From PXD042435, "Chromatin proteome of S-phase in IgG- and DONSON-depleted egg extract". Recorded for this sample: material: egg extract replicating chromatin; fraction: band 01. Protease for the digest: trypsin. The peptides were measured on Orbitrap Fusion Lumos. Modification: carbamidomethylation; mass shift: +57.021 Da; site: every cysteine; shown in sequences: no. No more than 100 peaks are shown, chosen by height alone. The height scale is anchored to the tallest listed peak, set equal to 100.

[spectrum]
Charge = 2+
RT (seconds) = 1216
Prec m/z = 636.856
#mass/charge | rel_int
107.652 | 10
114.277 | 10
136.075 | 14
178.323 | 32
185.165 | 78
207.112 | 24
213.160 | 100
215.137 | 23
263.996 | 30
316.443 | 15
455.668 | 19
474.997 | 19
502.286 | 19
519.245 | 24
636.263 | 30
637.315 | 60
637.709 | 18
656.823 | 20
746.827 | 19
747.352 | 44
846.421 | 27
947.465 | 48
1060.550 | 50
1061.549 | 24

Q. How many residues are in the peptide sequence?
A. Peptide length = 11 residues.

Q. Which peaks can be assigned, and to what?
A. 519.245 [y4] | 747.352 [y6 +VE] | 846.421 [y7 +V] | 947.465 [y8 +T] | 1060.550 [y9 +I] | 213.160 [b2 +IV] | 185.165 [a2] | 215.137 [internal-IT] | 1061.549 [y9 iso1]

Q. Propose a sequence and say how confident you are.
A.
  IVITVVEENEK | secure, 99%

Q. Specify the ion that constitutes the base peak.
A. Peak m/z 213.160 -> b2: the first 2 residues (IV), charge 1+.

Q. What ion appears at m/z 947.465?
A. At m/z 947.465 the ion is y8, which denotes the last 8 residues (TVVEENEK), charge 1+.